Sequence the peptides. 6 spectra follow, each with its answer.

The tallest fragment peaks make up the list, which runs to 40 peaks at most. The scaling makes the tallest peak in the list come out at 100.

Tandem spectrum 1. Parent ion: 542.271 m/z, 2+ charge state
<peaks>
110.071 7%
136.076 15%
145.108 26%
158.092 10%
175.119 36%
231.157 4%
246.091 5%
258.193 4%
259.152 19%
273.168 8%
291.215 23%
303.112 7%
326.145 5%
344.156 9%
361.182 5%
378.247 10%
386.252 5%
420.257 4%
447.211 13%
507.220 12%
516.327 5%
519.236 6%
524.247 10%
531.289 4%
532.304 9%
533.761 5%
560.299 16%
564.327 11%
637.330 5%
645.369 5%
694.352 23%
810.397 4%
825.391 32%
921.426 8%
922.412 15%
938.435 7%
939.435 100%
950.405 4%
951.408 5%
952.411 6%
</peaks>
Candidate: [+144.1021]-NMGLYGER
Reliability: 0.99
Runners-up: -
Explained intensity: 49%
Bonds covered: 6 of 7
Observed mass: 1082.527 Da
Peak labels:
136.076  imm. Y
145.108  whole tag
158.092  y1-17
175.119  y1
231.157  a1
259.152  b1
344.156  y3-17
361.182  y3
447.211  b3
507.220  y4-17
524.247  y4
532.304  a4
533.761  p-17^2
560.299  b4
637.330  y5
694.352  y6
825.391  y7

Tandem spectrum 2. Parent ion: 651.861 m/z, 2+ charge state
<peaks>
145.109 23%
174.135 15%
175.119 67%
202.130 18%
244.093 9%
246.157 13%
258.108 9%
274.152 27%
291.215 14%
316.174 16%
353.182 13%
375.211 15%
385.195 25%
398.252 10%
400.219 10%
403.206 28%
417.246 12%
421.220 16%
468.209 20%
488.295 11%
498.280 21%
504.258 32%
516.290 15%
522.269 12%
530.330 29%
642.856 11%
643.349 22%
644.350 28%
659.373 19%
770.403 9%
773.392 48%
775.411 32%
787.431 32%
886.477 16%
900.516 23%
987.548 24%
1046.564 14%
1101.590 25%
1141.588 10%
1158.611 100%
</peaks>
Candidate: [+144.1021]-GNSLQEILER
Reliability: 0.99
Runners-up: -
Explained intensity: 64%
Bonds covered: 8 of 9
Observed mass: 1301.707 Da
Peak labels:
145.109  whole tag
174.135  a1
175.119  y1
202.130  b1
258.108  internal QE
316.174  b2
375.211  a3
385.195  b3-18
400.219  y3-17
403.206  b3
417.246  y3
488.295  a4
498.280  b4-18
516.290  b4
530.330  y4
642.856  p-18^2
643.349  p-17^2
644.350  b5
659.373  y5
770.403  y6-17
773.392  b6
787.431  y6
886.477  b7
900.516  y7
987.548  y8
1101.590  y9

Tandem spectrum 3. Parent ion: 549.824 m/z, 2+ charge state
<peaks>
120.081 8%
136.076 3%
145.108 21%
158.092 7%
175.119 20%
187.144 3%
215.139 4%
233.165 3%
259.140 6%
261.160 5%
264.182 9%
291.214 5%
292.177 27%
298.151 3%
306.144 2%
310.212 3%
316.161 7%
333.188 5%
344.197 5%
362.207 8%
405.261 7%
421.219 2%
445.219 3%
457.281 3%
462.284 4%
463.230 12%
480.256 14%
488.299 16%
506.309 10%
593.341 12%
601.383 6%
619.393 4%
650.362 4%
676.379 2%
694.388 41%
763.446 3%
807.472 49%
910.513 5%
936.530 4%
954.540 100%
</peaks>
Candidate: [+144.1021]-FITIFGTR
Reliability: 0.99
Runners-up: -
Explained intensity: 69%
Bonds covered: 6 of 7
Observed mass: 1097.633 Da
Peak labels:
120.081  imm. F
145.108  whole tag
158.092  y1-17
175.119  y1
187.144  internal IT-28
215.139  internal IT
233.165  internal IF-28
259.140  y2-17
261.160  internal IF
264.182  a1
292.177  b1
306.144  internal FGT
316.161  y3-17
333.188  y3
344.197  internal TIF-18
362.207  internal TIF
405.261  b2
463.230  y4-17
480.256  y4
488.299  b3-18
506.309  b3
593.341  y5
601.383  b4-18
619.393  b4
676.379  y6-18
694.388  y6
807.472  y7

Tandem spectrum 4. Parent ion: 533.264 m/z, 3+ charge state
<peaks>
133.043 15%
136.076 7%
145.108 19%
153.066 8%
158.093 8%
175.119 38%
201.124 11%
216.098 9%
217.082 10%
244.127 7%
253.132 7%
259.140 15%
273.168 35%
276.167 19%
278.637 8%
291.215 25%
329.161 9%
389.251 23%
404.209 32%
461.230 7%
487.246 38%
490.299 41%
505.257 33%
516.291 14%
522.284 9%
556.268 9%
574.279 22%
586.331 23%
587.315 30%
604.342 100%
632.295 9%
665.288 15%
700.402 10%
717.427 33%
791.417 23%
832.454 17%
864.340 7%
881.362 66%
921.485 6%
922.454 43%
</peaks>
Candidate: [+144.1021]-QMTC[+57.0215]TDINTLTR
Reliability: 0.99
Runners-up: -
Explained intensity: 74%
Bonds covered: 11 of 11
Observed mass: 1596.770 Da
Peak labels:
133.043  imm. C(cam)
145.108  whole tag
158.093  y1-17
175.119  y1
216.098  internal NT
217.082  internal TD
259.140  y2-17
273.168  b1
276.167  y2
389.251  y3
404.209  b2
487.246  b3-18
490.299  y4
505.257  b3
586.331  y5-18
587.315  y5-17
604.342  y5
665.288  b4
700.402  y6-17
717.427  y6
832.454  y7
864.340  b6-17
881.362  b6

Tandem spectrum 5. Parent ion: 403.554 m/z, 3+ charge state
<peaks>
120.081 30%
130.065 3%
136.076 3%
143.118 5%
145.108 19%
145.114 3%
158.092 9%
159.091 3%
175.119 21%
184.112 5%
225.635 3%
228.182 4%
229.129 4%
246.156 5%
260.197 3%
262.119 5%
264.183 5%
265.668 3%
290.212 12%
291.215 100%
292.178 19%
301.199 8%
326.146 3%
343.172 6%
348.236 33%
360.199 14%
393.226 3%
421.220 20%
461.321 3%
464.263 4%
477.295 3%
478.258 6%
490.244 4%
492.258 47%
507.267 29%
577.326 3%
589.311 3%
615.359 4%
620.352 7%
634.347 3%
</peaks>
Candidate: [+144.1021]-FEAPLFNAR
Reliability: 0.99
Runners-up: -
Explained intensity: 54%
Bonds covered: 8 of 8
Observed mass: 1207.640 Da
Peak labels:
120.081  imm. F
145.108  whole tag
158.092  y1-17
175.119  y1
229.129  y2-17
246.156  y2
262.119  internal FN
264.183  a1
292.178  b1
343.172  y3-17
360.199  y3
393.226  a2
421.220  b2
464.263  a3
490.244  y4-17
492.258  b3
507.267  y4
589.311  b4
620.352  y5

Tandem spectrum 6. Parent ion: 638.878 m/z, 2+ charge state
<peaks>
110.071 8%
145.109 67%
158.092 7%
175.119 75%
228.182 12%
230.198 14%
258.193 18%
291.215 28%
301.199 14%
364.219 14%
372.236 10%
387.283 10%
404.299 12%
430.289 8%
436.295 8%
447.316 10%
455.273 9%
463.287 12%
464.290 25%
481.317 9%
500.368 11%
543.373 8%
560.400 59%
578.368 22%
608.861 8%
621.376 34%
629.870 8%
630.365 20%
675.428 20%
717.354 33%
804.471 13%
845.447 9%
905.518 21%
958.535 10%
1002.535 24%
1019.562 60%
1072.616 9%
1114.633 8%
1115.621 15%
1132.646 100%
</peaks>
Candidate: [+144.1021]-LNTEDIK[+144.1021]R
Reliability: 0.99
Runners-up: -
Explained intensity: 56%
Bonds covered: 7 of 7
Observed mass: 1275.741 Da
Peak labels:
145.109  whole tag
158.092  y1-17
175.119  y1
230.198  a1
258.193  b1
372.236  b2
430.289  y2-17
447.316  y2
455.273  b3-18
543.373  y3-17
560.400  y3
629.870  p-18^2
630.365  p-17^2
675.428  y4
717.354  b5
804.471  y5
905.518  y6
1002.535  y7-17
1019.562  y7

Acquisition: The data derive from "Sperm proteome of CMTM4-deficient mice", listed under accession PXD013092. Sample organism: Mus musculus. Sample conditions: material: sperm; itraq mix: Cmtm4 knockout and wild type. Protease used: trypsin. The experiment used Q Exactive as its mass spectrometer.